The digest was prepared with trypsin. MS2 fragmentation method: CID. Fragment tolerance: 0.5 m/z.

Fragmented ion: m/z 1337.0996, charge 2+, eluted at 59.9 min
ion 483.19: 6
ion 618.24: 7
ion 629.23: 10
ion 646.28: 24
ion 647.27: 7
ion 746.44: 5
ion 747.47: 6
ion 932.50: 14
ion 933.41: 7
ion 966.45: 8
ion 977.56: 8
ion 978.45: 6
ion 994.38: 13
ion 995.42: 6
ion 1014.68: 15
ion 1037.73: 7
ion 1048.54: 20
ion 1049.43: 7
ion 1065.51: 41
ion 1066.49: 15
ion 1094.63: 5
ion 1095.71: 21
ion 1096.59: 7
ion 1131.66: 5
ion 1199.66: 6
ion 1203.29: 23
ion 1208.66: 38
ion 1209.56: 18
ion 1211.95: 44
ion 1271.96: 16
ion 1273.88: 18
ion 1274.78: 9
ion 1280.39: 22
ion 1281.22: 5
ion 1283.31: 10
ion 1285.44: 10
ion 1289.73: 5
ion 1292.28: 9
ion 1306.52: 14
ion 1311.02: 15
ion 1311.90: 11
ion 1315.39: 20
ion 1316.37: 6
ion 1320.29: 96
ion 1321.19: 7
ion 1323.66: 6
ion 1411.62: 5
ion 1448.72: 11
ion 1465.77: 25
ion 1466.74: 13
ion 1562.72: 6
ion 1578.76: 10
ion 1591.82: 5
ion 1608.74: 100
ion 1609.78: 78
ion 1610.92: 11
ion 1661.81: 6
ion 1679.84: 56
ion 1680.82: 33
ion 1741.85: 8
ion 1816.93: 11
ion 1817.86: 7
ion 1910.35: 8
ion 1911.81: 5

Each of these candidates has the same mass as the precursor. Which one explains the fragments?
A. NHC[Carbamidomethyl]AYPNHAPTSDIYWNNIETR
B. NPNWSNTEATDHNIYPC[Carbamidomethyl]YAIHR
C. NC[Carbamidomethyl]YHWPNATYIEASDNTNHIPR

Option A, NHC[Carbamidomethyl]AYPNHAPTSDIYWNNIETR.

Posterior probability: 0.99
Annotation: 1608.74 [y13+], 1609.78 [y13+ isotope], 1679.84 [y14+], 1211.95 [y20++], 1065.51 [b9+], 1208.66 [y9+], 1680.82 [y14+ isotope], 1465.77 [b13+], 646.28 [b5+], 1280.39 [y21++], 1048.54 [b9-NH3+], 1209.56 [y9+ isotope], 1066.49 [b9+ isotope], 1014.68 [y17++], 932.50 [y7+], 994.38 [b8+], 1466.74 [b13+ isotope], 1816.93 [y15+], 629.23 [b5-NH3+], 1578.76 [b14+], 966.45 [a8+], 1741.85 [b15+], 618.24 [a5+], 1049.43 [b9-NH3+ isotope], 933.41 [y7+ isotope], 1817.86 [y15+ isotope], 647.27 [b5+ isotope], 747.47 [y12-H2O++], 1199.66 [b20++], 995.42 [b8+ isotope], 1323.66 [y10+], 1661.81 [y14-H2O+], 483.19 [b4+], 1591.82 [y13-NH3+], 746.44 [y6+], 1131.66 [y19++]